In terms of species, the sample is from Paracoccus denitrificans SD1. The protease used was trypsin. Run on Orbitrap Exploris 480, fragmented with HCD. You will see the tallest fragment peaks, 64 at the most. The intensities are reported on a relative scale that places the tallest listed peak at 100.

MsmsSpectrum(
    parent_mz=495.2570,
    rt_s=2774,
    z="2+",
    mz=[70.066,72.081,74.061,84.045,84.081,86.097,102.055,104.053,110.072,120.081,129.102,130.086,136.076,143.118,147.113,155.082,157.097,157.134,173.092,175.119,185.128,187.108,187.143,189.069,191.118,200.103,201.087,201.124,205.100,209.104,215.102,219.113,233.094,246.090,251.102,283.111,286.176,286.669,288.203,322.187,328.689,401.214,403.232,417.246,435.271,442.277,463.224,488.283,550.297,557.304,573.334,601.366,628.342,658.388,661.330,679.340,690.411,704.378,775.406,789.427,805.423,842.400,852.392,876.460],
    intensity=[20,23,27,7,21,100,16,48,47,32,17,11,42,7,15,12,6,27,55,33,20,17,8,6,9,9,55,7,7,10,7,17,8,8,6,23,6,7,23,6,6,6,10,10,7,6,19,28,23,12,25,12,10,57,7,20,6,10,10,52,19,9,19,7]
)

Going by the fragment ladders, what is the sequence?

The precursor ion at m/z 495.2570 carries charge 2+, so its neutral mass is 988.499 Da.

The y-ion series, read from the C-terminus, with a start of 19.018 (water plus a proton):
y1 175.119: +156.101 = R
y2 288.203: +113.084 = L/I
y3 417.246: +129.043 = E
y4 488.283: +71.037 = A
y5 601.366: +113.083 = L/I
y6 658.388: +57.022 = G
y7 789.427: +131.039 = M
Final y -> MH+: 200.08 = a gap that could be A + E, or C + P

These singly charged ions give only part of the sequence: (200.08 Da)MGLAELR. Read L as L or I.

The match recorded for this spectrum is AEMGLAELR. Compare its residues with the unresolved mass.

Gap 200.08 -> AE (200.080)
Its calculated mass is 988.501 Da, and the precursor gives 988.499.

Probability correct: 99%
Annotation: 84.05 [E-H2O immonium] | 86.10 [L/I immonium] | 102.06 [E immonium] | 104.05 [M immonium] | 173.09 [a2+] | 175.12 [y1+] | 201.09 [b2+] | 288.20 [y2+] | 417.25 [y3+] | 488.28 [y4+] | 601.37 [y5+] | 658.39 [y6+] | 789.43 [y7+]